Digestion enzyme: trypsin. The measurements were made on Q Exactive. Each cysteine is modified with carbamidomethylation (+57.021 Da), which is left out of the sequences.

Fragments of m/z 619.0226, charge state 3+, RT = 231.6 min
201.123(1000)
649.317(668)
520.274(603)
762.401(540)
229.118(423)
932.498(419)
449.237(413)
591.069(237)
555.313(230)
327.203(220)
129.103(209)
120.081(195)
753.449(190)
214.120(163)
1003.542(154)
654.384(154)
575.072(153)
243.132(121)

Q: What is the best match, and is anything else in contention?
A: DLVNLVVVAGLLEASQSK, probability 99%

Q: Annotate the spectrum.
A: y1-H2O = 129.103, a2 = 201.123, internal VN = 214.120, b2 = 229.118, internal LE = 243.132, internal LVN = 327.203, y4 = 449.237, y5 = 520.274, b5 = 555.313, y6 = 649.317, b6 = 654.384, b7 = 753.449, y7 = 762.401, y9 = 932.498, y10 = 1003.542

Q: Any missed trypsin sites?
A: None.

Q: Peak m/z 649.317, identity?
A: m/z: 649.317 | Ion: y6 | Description: the last 6 residues (EASQSK), charge 1+

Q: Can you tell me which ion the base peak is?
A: The identity of the m/z 201.123 peak is a2: the first 2 residues (DL), charge 1+, minus CO.